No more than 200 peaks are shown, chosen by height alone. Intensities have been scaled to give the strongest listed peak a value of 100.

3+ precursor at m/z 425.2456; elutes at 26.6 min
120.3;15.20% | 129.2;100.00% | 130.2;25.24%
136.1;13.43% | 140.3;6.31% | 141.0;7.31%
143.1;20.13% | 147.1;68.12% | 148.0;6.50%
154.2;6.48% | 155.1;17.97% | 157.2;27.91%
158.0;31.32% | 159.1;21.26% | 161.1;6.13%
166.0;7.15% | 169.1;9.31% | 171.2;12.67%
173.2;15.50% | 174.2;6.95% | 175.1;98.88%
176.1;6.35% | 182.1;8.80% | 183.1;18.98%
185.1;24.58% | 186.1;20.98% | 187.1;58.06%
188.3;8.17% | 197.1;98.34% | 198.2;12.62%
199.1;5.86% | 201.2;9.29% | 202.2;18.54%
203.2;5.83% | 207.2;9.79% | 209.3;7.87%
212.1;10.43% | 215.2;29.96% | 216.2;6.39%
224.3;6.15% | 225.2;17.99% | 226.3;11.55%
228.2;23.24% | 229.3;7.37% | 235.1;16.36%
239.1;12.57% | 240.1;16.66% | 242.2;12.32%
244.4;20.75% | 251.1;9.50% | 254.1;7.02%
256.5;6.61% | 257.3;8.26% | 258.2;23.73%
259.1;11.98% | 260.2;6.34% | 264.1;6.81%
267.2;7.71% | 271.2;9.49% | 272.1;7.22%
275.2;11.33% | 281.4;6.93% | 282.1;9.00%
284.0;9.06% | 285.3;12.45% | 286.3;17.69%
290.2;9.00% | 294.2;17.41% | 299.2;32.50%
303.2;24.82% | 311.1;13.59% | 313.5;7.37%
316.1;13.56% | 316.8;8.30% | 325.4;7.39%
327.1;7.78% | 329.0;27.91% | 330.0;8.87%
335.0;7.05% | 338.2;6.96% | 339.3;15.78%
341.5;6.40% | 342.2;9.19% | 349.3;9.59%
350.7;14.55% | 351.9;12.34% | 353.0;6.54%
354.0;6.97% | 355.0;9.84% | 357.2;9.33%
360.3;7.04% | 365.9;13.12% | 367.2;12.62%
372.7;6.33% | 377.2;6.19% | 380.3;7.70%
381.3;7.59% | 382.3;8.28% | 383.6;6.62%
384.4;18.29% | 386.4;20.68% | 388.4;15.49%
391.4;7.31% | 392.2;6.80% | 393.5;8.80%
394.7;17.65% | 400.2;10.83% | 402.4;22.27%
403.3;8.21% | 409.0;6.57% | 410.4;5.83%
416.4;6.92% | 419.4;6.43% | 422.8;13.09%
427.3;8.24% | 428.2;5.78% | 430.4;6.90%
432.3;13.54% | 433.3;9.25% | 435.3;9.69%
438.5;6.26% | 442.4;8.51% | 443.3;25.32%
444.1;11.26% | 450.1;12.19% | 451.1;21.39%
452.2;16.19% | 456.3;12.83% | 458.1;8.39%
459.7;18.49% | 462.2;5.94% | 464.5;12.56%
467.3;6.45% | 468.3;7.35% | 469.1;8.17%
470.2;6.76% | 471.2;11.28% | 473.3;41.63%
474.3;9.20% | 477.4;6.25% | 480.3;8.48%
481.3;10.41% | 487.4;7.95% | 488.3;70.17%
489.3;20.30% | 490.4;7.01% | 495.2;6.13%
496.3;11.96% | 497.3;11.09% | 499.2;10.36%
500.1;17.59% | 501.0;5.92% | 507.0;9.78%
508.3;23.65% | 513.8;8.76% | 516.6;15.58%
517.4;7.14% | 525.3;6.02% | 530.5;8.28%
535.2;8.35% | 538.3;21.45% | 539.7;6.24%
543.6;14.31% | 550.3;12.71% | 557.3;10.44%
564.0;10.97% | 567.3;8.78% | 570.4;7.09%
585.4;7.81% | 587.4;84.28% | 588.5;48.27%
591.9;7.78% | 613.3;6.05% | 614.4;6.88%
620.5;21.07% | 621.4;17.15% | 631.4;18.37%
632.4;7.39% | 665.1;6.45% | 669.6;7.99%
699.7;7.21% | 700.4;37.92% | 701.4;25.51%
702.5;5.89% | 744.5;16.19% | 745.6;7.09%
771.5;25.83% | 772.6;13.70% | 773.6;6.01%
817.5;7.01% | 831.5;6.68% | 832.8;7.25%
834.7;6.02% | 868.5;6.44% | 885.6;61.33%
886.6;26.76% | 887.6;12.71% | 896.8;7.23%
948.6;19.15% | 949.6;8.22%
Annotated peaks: 303.2 is y2 +KR, 488.3 is y4 +GQ, 587.4 is y5 +V, 700.4 is y6 +L, 771.5 is y7 +A, 386.4 is y7²⁺, 885.6 is y8 +N, 443.3 is y8²⁺, 147.1 is a2, 175.1 is y1 or b2, 550.3 is y10²⁺ or b11²⁺, 489.3 is y4 13C, 772.6 is y7 13C, 886.6 is y8 13C
Assignment: SSTINALVGQKR (prob. 99%)
Modifications: none | Share of listed intensity explained: 20% | Bonds covered: 6 of 11 | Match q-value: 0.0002 | Measured neutral mass: 1272.715 Da

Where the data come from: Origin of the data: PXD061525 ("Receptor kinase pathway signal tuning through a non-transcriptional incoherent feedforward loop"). Taxonomy: Arabidopsis thaliana. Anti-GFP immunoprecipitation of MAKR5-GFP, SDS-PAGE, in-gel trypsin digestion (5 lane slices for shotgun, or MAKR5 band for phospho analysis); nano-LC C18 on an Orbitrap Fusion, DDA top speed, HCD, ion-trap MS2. Experimental condition: treatment: mock; material: seedlings; time: 2 h treatment; extract: anti-GFP immunoprecipitate, MAKR5 gel band 60-100 kDa. The sample was digested using trypsin. The instrument used was Orbitrap Fusion. The fragment scans are low resolution (about ±0.5 m/z).